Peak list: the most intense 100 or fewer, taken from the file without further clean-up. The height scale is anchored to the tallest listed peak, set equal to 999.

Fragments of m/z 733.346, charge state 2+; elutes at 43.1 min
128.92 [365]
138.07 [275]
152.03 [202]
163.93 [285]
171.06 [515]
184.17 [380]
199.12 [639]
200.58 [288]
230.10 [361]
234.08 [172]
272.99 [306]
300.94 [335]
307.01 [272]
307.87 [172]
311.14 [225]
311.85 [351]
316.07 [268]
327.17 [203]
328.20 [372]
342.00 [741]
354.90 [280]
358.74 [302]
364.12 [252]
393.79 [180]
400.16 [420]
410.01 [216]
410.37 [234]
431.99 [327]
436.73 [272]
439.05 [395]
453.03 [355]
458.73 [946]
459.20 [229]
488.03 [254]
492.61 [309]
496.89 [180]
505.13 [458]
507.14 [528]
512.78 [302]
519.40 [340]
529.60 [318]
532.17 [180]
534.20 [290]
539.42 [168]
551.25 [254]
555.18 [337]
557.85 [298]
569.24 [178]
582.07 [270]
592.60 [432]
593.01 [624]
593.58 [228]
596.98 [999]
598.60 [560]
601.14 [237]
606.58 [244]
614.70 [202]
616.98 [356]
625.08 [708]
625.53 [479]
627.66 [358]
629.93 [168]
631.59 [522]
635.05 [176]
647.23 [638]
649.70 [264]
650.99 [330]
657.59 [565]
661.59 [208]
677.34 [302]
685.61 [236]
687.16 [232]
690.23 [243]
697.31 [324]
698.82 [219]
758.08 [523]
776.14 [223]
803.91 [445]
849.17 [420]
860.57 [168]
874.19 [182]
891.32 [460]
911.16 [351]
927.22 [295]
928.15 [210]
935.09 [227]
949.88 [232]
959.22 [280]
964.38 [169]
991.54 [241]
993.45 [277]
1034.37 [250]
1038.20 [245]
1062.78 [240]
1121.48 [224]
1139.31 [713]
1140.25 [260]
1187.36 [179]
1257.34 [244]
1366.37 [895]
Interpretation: VVQTM[Oxidation]DEINDASK
Confidence: very high, 99%
Could also be: none
Modifications: oxidation on M5 | Explained intensity: 19% | Bonds covered: 9 of 12 | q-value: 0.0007 | Order not shown by the fragments: N9-A11, S12-K13
Fragment ions: [(234.08, "y2 +SK"), (534.20, "y5 +NDA"), (647.23, "y6 +I"), (776.14, "y7 +E"), (891.32, "y8 +D"), (1038.20, "y9 +M[Oxidation]"), (1139.31, "y10 +T"), (1366.37, "y12 +VQ"), (199.12, "b2 +VV"), (327.17, "b3 +Q"), (690.23, "b6 +TM[Oxidation]D"), (128.92, "y1-H2O"), (874.19, "y8-NH3"), (1121.48, "y10-H2O"), (410.01, "b4-H2O"), (171.06, "a2"), (1140.25, "y10 isotope")]

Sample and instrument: The sample comes from Cupriavidus necator H16. Experimental condition: strain: H16 (ATCC 17699); material: cell pellet; medium: defined minimal medium DSM 55 modified. Digestion protease: trypsin. Source instrument: Orbitrap Fusion Lumos. Fragment tolerance: 0.5 m/z.